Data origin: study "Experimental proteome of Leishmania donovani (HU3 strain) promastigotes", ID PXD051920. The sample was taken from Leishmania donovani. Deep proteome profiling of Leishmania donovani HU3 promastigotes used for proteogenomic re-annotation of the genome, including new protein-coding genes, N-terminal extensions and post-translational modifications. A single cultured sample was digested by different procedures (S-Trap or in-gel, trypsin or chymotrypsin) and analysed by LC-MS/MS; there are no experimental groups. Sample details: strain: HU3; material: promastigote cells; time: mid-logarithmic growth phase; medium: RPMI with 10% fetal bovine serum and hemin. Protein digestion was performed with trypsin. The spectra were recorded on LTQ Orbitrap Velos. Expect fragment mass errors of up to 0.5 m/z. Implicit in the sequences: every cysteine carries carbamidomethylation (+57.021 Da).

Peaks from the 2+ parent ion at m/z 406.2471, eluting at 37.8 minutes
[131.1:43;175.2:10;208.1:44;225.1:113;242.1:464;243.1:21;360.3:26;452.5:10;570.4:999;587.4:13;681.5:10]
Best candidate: LQPLGQR 98%
Modifications: none | Theoretical neutral mass: 810.4712 Da | Explained intensity: 92% | Backbone bonds with an ion: 3 of 6 | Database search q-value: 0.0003 | Measured neutral mass: 810.480 Da
Identified fragments: 570.4 y5 | 242.1 b2 | 225.1 b2-NH3 | 360.3 y3 | 175.2 y1